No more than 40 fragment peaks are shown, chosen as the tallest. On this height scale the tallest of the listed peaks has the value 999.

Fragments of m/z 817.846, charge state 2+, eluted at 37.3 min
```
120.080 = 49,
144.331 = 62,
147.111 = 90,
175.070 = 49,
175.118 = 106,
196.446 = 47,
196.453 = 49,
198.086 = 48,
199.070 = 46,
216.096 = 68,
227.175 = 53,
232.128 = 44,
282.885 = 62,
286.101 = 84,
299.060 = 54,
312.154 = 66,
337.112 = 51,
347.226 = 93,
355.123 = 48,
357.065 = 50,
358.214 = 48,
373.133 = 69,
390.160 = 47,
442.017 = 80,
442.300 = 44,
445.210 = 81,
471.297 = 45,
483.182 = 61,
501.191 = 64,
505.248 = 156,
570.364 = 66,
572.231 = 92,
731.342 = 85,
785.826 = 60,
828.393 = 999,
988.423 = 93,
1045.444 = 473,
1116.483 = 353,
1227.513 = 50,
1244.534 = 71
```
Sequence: ESSSQAGC[+57.0215]PPEGSWR (99%)
Modified residues: carbamidomethylation on C8
Monoisotopic mass: 1633.6791 Da
Explained intensity: 69%
Backbone bonds with an ion: 8 of 14
Neutral mass: 1633.677 Da
Assignments:
mz,ion
175.118,y1
505.248,y4
731.342,y6
828.393,y7
988.423,y8
1045.444,y9
1116.483,y10
1244.534,y11
1227.513,y11-NH3
199.070,b2-H2O
286.101,b3-H2O
373.133,b4-H2O
501.191,b5-H2O
572.231,b6-H2O
175.070,internal SS
198.086,internal SQ-H2O
216.096,internal SQ
390.160,internal SSSQ

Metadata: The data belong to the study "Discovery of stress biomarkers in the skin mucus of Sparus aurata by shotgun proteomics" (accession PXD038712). The biological material was derived from Sparus aurata. Conditions of this sample: material: skin mucus; treatment: hypoxia. Cleavage enzyme: trypsin. Instrument: Q Exactive.